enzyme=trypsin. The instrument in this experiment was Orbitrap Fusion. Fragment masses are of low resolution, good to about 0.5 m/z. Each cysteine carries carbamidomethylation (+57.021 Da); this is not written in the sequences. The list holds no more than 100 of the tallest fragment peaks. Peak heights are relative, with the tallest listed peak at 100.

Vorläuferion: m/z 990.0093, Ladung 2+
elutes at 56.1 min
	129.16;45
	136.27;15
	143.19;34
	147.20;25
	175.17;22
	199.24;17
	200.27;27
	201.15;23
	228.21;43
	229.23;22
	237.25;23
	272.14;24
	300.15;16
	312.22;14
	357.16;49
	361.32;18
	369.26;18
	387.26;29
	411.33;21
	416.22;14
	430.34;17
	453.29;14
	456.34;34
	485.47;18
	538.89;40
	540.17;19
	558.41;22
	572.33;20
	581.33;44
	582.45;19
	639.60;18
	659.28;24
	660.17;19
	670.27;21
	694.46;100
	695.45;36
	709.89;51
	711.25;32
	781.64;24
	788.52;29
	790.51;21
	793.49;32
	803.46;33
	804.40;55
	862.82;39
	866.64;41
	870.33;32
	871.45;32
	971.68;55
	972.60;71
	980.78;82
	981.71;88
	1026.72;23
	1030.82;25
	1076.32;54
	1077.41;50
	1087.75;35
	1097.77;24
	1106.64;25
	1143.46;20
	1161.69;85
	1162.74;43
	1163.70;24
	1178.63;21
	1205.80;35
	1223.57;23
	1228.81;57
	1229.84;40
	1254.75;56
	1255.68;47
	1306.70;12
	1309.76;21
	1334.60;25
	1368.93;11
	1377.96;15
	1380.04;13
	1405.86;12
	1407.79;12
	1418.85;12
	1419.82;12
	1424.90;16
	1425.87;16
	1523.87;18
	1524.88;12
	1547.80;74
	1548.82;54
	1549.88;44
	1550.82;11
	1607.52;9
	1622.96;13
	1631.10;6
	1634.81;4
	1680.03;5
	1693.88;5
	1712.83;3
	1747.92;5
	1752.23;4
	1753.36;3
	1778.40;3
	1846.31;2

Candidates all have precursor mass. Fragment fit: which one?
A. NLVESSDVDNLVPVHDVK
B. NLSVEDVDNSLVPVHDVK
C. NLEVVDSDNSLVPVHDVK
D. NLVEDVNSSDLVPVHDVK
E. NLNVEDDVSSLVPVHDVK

Answer: C (NLEVVDSDNSLVPVHDVK).

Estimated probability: 0.99
Annotated peaks:
129.16	y1-H2O
147.20	y1
200.27	a2
228.21	b2
357.16	b3
361.32	y3
456.34	b4
670.27	b6
694.46	y6
695.45	y6+i
793.49	y7
980.78	prec-H2O^2
1309.76	y12
1407.79	y13-NH3
1424.90	y13
1425.87	y13+i
1523.87	y14
1524.88	y14+i
1622.96	y15
1752.23	y16
1753.36	y16+i